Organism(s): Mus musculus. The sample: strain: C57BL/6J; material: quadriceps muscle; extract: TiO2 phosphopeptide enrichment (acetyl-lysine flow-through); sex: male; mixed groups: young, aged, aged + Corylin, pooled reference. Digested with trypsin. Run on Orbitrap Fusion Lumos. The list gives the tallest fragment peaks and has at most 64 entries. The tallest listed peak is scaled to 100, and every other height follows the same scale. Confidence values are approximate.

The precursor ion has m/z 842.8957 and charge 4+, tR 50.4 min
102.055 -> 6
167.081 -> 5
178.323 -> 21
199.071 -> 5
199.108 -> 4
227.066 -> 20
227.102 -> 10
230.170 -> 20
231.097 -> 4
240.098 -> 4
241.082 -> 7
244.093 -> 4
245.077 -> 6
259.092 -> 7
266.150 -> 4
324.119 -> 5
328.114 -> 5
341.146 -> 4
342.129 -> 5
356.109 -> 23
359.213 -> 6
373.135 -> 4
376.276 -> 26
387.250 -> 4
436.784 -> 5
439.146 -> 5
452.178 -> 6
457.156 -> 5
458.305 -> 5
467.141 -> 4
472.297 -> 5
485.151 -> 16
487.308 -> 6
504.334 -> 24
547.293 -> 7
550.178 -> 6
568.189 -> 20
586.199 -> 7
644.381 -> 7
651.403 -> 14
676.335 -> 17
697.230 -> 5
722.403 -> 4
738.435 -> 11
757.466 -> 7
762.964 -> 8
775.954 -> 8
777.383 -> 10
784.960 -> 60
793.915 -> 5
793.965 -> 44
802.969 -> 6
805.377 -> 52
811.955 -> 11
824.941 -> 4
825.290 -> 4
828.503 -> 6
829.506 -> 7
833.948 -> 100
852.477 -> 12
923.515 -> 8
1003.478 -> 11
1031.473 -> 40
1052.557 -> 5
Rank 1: [+229.1629]-TSEEEPEPSVSENEEVDAEEANSFQK[+229.1629], probability 0.90
Mods: a TMT 6/10/11-plex tag on the N-terminus and a TMT 6/10/11-plex tag on K26; Elemental formula: C135[13C]8H220N32[15N]2O59; Protein match: Beta-taxilin (Txlnb, Q8VBT1); Residues the ladder does not order: T1-E3, P6-E7, P8-E19
Annotated peaks: Imm-E (102.055), whole tag (230.170), int(ENE) (373.135), y1 (376.276), y2-NH3 (487.308), y2 (504.334), b3 (547.293), y3 (651.403), b4 (676.335), y4 (738.435), a5 (777.383), b5 (805.377), y5 (852.477), y6 (923.515), a7 (1003.478), b7 (1031.473), y7 (1052.557)